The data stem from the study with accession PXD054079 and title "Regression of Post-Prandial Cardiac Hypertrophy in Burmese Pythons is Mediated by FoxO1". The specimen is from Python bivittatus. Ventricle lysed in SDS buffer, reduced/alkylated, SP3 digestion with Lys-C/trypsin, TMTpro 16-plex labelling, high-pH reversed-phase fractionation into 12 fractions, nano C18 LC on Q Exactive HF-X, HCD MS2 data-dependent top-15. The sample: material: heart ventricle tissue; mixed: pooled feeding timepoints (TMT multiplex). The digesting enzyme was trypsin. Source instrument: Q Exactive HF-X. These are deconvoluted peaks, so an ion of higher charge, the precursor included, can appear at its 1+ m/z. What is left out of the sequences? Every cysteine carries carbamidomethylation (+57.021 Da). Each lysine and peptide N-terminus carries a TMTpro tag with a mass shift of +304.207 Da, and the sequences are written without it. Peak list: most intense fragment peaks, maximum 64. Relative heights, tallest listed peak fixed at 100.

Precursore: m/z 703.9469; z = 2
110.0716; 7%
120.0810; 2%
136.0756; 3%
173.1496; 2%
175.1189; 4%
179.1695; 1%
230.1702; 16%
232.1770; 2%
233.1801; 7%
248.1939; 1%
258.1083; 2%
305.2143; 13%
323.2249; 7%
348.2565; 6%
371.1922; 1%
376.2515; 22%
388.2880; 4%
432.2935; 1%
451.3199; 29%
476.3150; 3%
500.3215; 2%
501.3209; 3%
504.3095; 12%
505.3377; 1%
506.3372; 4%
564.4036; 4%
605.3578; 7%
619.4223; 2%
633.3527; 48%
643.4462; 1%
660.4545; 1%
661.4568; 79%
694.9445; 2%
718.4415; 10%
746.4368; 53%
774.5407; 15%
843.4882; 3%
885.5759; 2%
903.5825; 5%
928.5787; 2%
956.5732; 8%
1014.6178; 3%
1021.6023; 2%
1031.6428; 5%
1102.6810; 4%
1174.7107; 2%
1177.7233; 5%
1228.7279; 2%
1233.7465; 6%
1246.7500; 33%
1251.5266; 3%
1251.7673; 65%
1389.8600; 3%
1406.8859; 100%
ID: AQELPLK
Certainty: 80%
Lower-ranked matches: AQELPIK, probability 15%
The I/L forms fit the peaks equally well.
Precursor neutral mass: 1405.879 Da
Marked peaks for the leading candidate: 258.1083 int(QE), 305.2143 tag ion, 348.2565 a1, 371.1922 int(QEL), 376.2515 b1, 451.3199 y1, 476.3150 a2, 504.3095 b2, 564.4036 y2, 605.3578 a3, 633.3527 b3, 643.4462 y3-H2O, 661.4568 y3, 694.9445 prec-H2O²⁺, 718.4415 a4, 746.4368 b4, 774.5407 y4, 843.4882 b5, 885.5759 y5-H2O, 903.5825 y5, 928.5787 a6, 956.5732 b6, 1014.6178 y6-NH3, 1031.6428 y6, 1406.8859 prec